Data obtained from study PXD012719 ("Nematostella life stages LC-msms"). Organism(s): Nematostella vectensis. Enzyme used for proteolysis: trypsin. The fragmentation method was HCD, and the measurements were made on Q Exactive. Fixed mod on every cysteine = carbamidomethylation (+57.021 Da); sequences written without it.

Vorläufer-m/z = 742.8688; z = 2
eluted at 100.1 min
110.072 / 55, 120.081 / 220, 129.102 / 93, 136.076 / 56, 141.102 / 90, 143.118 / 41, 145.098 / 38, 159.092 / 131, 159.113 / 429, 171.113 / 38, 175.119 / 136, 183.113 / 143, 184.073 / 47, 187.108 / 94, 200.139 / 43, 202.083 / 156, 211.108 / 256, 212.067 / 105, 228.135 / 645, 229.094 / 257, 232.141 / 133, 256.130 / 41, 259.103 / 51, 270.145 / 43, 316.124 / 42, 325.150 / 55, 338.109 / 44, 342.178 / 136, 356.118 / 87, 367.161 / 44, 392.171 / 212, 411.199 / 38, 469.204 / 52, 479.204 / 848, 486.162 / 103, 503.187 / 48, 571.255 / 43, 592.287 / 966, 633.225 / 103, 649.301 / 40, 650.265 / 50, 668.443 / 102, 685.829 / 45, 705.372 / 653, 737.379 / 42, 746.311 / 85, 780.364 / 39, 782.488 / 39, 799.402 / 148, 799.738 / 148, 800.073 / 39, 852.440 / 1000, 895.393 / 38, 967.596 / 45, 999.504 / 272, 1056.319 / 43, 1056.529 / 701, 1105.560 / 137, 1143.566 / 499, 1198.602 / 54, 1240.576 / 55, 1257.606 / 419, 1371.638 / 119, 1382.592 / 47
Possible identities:
* INNSGFFILSCGR - 99%
Calculated monoisotopic mass: 1483.7242 Da | Share of listed intensity explained: 73% | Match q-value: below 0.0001 | Protein: Ferroptosis suppressor protein 1 (NEMVEDRAFT_v1g164994, A7S0N6) | Protein positions: 273-285 | Taxon: Nematostella vectensis | Neutral mass: 1483.723 Da | Order taken from the database: none
Fragment assignments:
ion	m/z
imm. F	120.08
y1	175.12
internal NS-H2O	184.07
a2	200.14
internal NS	202.08
b2-NH3	211.11
b2	228.14
internal NN	229.09
y2	232.14
internal NSG	259.10
internal NNS	316.12
b3-NH3	325.15
b3	342.18
y3	392.17
b4-H2O	411.20
b5-NH3	469.20
y4	479.20
y5	592.29
y6	705.37
b7	780.36
y7	852.44
y8	999.50
y9	1056.53
y10	1143.57
y11-NH3	1240.58
y11	1257.61
y12	1371.64